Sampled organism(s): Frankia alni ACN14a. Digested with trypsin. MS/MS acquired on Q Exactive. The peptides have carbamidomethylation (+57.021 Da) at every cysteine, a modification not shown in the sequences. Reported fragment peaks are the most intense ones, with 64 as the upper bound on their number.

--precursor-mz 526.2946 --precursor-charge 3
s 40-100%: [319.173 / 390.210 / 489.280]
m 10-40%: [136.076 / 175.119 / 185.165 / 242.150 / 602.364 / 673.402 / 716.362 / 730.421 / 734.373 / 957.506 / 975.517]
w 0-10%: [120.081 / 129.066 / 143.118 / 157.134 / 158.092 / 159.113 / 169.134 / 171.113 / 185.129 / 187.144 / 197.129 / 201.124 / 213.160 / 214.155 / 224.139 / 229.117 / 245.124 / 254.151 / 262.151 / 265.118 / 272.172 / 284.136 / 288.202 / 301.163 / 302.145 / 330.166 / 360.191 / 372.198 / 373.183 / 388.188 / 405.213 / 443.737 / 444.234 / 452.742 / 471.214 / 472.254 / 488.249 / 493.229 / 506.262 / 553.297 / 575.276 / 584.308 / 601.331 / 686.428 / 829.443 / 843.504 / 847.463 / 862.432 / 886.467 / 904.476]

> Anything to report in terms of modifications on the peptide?
No, nothing to report.

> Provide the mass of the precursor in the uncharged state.
1575.862 Da, from (m/z − 1.00728) × 3.

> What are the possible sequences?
{"QLYTLDLGALVAGSR": 0.99}

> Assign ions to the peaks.
y1 at 175.119, y2 at 262.151, y3 at 319.173, y4 at 390.210, y5 at 489.280, y6 at 602.364, y7 at 673.402, y8 at 730.421, y9 at 843.504, b2 at 242.150, b3 at 405.213, b4 at 506.262, b6 at 734.373, b7 at 847.463, b8 at 904.476, b9 at 975.517, y1-NH3 at 158.092, y2-NH3 at 245.124, y3-H2O at 301.163, y3-NH3 at 302.145, y4-H2O at 372.198, y4-NH3 at 373.183, y5-NH3 at 472.254, b2-H2O at 224.139, b3-NH3 at 388.188, b4-H2O at 488.249, b5-H2O at 601.331, b6-H2O at 716.362, b7-H2O at 829.443, b8-H2O at 886.467, b9-H2O at 957.506, a2 at 214.155, GA internal at 129.066, LG-CO internal at 143.118, AL-CO internal at 157.134, LG internal at 171.113, AL internal at 185.129, LV-CO internal at 185.165, LD-CO internal at 201.124, LV internal at 213.160, LD internal at 229.117, YT internal at 265.118, TLD internal at 330.166, YTLD internal at 493.229, immonium Y at 136.076

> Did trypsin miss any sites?
No site was missed.